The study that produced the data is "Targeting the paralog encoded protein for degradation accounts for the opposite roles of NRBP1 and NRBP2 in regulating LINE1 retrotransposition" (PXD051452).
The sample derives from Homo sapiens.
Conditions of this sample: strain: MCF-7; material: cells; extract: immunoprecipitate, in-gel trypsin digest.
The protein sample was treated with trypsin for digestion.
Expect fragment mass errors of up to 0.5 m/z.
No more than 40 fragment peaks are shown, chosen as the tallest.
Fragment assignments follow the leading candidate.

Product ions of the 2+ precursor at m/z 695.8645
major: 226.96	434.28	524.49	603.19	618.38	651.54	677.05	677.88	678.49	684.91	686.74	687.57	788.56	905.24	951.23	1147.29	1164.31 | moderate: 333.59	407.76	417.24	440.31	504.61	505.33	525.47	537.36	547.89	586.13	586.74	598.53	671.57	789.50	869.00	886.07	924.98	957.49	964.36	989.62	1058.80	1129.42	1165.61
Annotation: b2 (226.96), y4-17 (417.24), y4 (434.28), y5 (505.33), b5-17 (586.13), b5 (603.19), y6 (618.38), precursor-18^2+ (686.74), y8 (788.56), y8 isotope (789.50), b9 (957.49), b10 (1058.80), y11 (1164.31)
First choice: (+26)-TVDNFVALATGEK - 0.65